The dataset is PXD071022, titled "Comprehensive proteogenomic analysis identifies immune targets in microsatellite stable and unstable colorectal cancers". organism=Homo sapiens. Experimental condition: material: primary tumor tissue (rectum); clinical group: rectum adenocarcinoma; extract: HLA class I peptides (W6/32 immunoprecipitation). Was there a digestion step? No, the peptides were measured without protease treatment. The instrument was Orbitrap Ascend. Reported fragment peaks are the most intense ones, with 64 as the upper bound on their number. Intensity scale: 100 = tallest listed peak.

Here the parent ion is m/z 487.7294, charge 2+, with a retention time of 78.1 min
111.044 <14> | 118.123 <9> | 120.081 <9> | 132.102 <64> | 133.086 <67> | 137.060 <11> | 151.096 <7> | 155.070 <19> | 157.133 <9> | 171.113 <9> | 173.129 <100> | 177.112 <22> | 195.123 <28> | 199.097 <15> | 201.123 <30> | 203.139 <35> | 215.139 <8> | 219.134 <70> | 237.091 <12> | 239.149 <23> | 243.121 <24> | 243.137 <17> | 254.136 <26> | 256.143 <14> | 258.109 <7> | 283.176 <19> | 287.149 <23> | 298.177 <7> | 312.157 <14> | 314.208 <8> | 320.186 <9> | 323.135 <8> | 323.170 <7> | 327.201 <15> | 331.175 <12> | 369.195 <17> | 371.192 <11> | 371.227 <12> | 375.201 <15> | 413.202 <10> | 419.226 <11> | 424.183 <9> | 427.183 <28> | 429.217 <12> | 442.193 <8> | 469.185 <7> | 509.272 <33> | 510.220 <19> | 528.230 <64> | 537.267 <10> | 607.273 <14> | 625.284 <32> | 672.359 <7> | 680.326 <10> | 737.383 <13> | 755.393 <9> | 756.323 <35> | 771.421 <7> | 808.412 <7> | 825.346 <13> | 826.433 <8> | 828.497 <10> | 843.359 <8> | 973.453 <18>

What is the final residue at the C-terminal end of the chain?
L/I, that is, leucine or isoleucine.

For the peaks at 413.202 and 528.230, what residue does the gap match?
The distance between the peaks is 115.028, which fits the residue mass of aspartate (D), 115.027.

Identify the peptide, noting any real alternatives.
{"TPVDDPMSL": "near certain"}

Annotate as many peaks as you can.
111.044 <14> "?" | 118.123 <9> "?" | 120.081 <9> "?" | 132.102 <64> "y1" | 133.086 <67> "?" | 137.060 <11> "?" | 151.096 <7> "?" | 155.070 <19> "?" | 157.133 <9> "?" | 171.113 <9> "a2" | 173.129 <100> "?" | 177.112 <22> "?" | 195.123 <28> "?" | 199.097 <15> "?" | 201.123 <30> "y2-H2O" | 203.139 <35> "?" | 215.139 <8> "?" | 219.134 <70> "y2" | 237.091 <12> "?" | 239.149 <23> "?" | 243.121 <24> "?" | 243.137 <17> "?" | 254.136 <26> "?" | 256.143 <14> "?" | 258.109 <7> "?" | 283.176 <19> "?" | 287.149 <23> "?" | 298.177 <7> "b3" | 312.157 <14> "PVD internal" | 314.208 <8> "?" | 320.186 <9> "?" | 323.135 <8> "?" | 323.170 <7> "?" | 327.201 <15> "?" | 331.175 <12> "?" | 369.195 <17> "?" | 371.192 <11> "?" | 371.227 <12> "?" | 375.201 <15> "?" | 413.202 <10> "b4" | 419.226 <11> "?" | 424.183 <9> "?" | 427.183 <28> "PVDD internal" | 429.217 <12> "y4-H2O" | 442.193 <8> "?" | 469.185 <7> "?" | 509.272 <33> "?" | 510.220 <19> "b5-H2O" | 528.230 <64> "b5" | 537.267 <10> "?" | 607.273 <14> "b6-H2O" | 625.284 <32> "b6" | 672.359 <7> "?" | 680.326 <10> "?" | 737.383 <13> "?" | 755.393 <9> "?" | 756.323 <35> "b7" | 771.421 <7> "?" | 808.412 <7> "?" | 825.346 <13> "b8-H2O" | 826.433 <8> "?" | 828.497 <10> "?" | 843.359 <8> "b8" | 973.453 <18> "?"

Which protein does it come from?
DNA-binding protein inhibitor ID-2 (ID2, Q02363), residues 27 to 35.

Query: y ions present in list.
y1 and y2.

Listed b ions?
b3, b4, b5, b6, b7 and b8.

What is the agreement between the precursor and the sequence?
The calculated value is m/z 487.7286, and the resulting error is +1.6 ppm.